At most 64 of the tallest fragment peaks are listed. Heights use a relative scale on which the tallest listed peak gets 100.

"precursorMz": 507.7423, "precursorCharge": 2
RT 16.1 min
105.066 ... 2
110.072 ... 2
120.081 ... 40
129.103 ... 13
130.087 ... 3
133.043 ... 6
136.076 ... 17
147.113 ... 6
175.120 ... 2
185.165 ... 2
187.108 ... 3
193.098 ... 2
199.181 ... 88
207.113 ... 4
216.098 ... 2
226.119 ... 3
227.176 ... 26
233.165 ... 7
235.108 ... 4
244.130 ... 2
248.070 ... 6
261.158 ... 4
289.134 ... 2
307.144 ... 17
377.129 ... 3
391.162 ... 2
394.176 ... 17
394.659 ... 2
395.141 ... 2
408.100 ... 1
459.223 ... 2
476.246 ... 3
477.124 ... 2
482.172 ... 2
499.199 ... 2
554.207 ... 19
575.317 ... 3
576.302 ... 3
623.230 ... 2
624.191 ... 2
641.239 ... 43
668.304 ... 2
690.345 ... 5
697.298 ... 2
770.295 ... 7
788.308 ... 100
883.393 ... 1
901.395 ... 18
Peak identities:
- y1, 147.11
- y2, 307.14
- y3, 394.18
- y4, 554.21
- y5, 641.24
- y6, 788.31
- y6 2+, 394.66
- y7, 901.40
- b2, 227.18
- y1-H2O, 129.10
- y1-NH3, 130.09
- y2-H2O, 289.13
- y5-H2O, 623.23
- y6-H2O, 770.30
- a2, 199.18
- int. FS-CO, 207.11
- int. LF-CO, 233.17
- int. FS, 235.11
- int. SC(+57.02), 248.07
- int. LF, 261.16
- int. FSC(+57.02)-H2O, 377.13
- int. FSC(+57.02), 395.14
- int. C(+57.02)SC(+57.02), 408.10
- int. FSC(+57.02)S, 482.17
- Imm-F, 120.08
- Imm-C(cam), 133.04
Leading candidate: LLFSC(+57.02)SC(+57.02)K 99%
Chemical formula: C43H71N11O13S2 | Precursor mass error: +2.6 ppm | Share of listed intensity explained: 87% | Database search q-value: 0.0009

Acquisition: Organism(s): Plasmodium falciparum 3D7. The study characterizes histone post-translational modifications in Plasmodium falciparum gametocytes across development. Histones were extracted from early (day 4, stage II), middle (day 8, stage III-IV) and late (day 12, stage V) gametocytes and analysed by mass spectrometry. Sample conditions: strain: 3D7; material: gametocytes; extract: acid-extracted histones, in-gel digest. The sample was digested using trypsin. The measurements were made on Q Exactive Plus.